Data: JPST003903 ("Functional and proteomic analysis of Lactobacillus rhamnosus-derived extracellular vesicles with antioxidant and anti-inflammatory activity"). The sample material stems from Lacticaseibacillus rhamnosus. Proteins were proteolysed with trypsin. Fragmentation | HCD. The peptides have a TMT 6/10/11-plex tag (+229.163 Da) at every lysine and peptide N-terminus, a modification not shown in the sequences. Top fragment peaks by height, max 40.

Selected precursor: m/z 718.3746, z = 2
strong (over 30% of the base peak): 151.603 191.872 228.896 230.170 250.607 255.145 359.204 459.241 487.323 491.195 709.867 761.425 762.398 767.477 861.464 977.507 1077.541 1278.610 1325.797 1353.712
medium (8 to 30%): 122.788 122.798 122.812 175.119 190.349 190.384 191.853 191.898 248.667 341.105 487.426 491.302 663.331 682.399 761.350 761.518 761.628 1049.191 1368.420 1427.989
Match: NDGFVVTDSPR 99%
Mods: only the fixed ones | Elemental formula: C59[13C]4H99N16[15N]O21 | Calculated mass: 1434.7306 Da | Error: +2.8 ppm | Share of listed intensity explained: 35% | Bonds covered: 6 of 10 | Species: Lacticaseibacillus rhamnosus | Measured neutral mass: 1434.735 Da
Interpreted peaks:
m/z 175.12: y_1
m/z 359.20: y_3
m/z 977.51: y_9
m/z 459.24: b_2
m/z 663.33: b_4
m/z 762.40: b_5
m/z 861.46: b_6
m/z 1077.54: b_8
m/z 255.15: y_2-NH3
m/z 709.87: p-NH3++
m/z 230.17: tag ion